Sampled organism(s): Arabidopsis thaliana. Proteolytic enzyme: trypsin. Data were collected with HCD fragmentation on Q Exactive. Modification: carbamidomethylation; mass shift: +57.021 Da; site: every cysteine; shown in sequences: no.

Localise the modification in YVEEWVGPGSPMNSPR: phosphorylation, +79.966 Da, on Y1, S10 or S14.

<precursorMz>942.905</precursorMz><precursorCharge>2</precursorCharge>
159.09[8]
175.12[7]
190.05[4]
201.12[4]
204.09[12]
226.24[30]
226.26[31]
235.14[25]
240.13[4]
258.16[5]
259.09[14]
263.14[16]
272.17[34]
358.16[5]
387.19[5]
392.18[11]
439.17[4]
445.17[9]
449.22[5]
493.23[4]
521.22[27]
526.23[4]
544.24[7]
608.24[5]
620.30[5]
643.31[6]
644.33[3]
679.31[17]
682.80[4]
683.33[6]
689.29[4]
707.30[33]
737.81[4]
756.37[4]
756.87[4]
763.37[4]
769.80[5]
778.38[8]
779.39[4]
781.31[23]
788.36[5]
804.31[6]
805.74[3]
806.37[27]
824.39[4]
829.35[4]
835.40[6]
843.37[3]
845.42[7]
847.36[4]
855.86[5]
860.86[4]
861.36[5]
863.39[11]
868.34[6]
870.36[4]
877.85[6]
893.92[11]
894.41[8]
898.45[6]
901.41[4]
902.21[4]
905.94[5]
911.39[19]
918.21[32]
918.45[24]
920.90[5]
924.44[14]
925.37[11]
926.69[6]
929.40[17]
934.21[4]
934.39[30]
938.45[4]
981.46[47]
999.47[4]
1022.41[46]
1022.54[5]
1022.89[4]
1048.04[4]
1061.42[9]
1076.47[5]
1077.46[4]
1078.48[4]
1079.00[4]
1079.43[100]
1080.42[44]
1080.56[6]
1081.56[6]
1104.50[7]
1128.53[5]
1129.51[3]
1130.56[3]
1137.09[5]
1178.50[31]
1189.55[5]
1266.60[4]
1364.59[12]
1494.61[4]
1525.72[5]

With the modification on S14 there is a fit to y3+ at 439.17, y6+ at 781.31 and b10+ at 1104.50; with it on S10 there is not. With the modification on S14 there is a fit to b5+ at 707.30, b6+ at 806.37 and y11+ at 1178.50; with it on Y1 there is not. The location is S14: YVEEWVGPGSPMNS[+79.9663]PR.

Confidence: 99%
Peak identities: 175.12 (y1+); 272.17 (y2+); 439.17 (y3+); 781.31 (y6+); 868.34 (y7+); 925.37 (y8+); 1022.41 (y9+); 1079.43 (y10+); 1178.50 (y11+); 1364.59 (y12+); 682.80 (y12++); 263.14 (b2+); 392.18 (b3+); 521.22 (b4+); 707.30 (b5+); 806.37 (b6+); 863.39 (b7+); 1104.50 (b10+); 683.33 (y6-H3PO4+); 924.44 (y9-H3PO4+); 981.46 (y10-H3PO4+); 1061.42 (y10-H2O+); 1266.60 (y12-H3PO4+); 689.29 (b5-H2O+); 788.36 (b6-H2O+); 235.14 (a2+); 493.23 (a4+); 679.31 (a5+); 778.38 (a6+); 835.40 (a7+); 893.92 (parent-H3PO4++); 934.39 (parent-NH3++); 259.09 (EE internal); 358.16 (VEE internal); 445.17 (EEW internal); 544.24 (VEEW internal); 159.09 (W immonium)